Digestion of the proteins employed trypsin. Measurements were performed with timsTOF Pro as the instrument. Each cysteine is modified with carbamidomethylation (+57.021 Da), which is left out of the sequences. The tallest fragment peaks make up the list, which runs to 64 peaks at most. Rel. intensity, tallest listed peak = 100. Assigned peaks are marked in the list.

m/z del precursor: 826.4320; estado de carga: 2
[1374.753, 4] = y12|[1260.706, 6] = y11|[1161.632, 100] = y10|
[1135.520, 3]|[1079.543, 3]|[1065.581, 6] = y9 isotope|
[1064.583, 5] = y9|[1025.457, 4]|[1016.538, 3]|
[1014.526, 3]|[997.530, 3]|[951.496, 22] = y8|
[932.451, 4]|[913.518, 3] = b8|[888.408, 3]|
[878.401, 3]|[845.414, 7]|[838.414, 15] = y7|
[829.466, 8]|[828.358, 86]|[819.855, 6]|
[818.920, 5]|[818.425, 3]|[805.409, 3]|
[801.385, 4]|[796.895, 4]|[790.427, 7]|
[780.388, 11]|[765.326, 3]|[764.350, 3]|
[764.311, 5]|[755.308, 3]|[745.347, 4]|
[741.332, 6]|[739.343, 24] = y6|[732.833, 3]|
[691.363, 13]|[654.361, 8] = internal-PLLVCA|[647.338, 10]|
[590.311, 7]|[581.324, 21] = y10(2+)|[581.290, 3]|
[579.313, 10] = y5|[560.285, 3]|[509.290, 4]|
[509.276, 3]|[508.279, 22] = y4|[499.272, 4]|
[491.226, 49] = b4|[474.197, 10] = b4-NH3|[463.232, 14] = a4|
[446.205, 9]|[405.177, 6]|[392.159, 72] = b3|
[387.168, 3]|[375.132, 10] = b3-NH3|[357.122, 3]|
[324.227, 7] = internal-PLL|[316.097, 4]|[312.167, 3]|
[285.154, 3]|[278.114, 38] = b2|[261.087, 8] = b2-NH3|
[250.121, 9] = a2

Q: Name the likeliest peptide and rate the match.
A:
* NYNVPLLVCAPTYK, secure

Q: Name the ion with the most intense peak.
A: m/z 1161.632, ion y10, the last 10 residues (PLLVCAPTYK), charge 1+.

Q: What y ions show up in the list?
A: y4, y5, y6, y7, y8, y9, y10, y11 and y12.

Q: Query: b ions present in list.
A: b2, b3, b4 and b8.

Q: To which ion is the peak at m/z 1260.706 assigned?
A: The ion y11 accounts for m/z 1260.706: the last 11 residues (VPLLVCAPTYK), charge 1+.